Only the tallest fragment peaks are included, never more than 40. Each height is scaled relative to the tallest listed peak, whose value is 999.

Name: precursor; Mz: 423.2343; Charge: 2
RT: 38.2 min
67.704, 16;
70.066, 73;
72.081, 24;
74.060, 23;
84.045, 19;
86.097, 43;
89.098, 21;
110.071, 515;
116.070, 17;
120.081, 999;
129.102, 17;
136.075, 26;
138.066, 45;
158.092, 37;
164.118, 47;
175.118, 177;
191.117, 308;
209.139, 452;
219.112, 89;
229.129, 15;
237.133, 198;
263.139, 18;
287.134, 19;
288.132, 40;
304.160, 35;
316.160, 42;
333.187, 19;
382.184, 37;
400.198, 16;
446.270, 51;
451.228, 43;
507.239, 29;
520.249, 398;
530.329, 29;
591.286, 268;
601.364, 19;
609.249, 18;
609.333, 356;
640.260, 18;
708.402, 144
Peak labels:
immonium H 110.071
a2 209.139
y5 609.333
b2 237.133
y1 175.118
y6 708.402
y4 446.270
immonium L/I 86.097
y3-NH3 316.160
b3-H2O 382.184
y1-NH3 158.092
immonium Y 136.075
immonium V 72.081
y3 333.187
internal VY 263.139
b3 400.198
y2-NH3 229.129
Best candidate: HVYLSAR
Match probability: 0.99
Mods: none | Monoisotopic mass: 844.4555 Da | Matched intensity: 46% | Bond coverage: 5 of 6 | Source protein: NADH-cytochrome b5 reductase 1 (Cyb5r1, Q9DB73) | Protein positions: 82-88 | Organism: Mus musculus | Residues whose order the peaks leave open: S5-A6

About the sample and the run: Organism of origin: Mus musculus. The sample: medium: heavy lysine (13C6-lysine) diet. Proteins were digested with trypsin. Run on Q Exactive, fragmented with HCD.